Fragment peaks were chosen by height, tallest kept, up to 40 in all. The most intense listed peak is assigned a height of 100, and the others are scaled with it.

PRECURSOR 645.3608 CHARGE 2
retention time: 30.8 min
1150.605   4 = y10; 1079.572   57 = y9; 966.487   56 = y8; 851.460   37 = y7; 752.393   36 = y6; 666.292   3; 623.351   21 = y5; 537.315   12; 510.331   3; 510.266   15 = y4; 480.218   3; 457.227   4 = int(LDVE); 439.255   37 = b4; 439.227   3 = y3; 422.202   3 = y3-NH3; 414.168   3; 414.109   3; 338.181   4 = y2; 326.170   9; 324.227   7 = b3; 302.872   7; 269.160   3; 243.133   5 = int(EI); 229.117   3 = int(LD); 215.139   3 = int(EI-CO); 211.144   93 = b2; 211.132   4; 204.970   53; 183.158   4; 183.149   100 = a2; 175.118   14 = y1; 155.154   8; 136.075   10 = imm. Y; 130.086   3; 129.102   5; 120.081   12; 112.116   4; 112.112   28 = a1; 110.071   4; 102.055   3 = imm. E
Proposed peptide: [Delta:H(2)C(2)]-LALDVEIATYR (0.85)
Monoisotopic mass: 1288.7027 Da | Precursor error: +3.4 ppm | Intensity explained: 79% | Bonds covered: 10 of 10 | Residues the ladder does not order: none

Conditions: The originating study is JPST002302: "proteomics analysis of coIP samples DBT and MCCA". Organism of origin: Mus musculus. Recorded for this sample: treatment: IgG control pull-down. The digest was prepared with trypsin. Instrument: Q Exactive; fragmentation: HCD.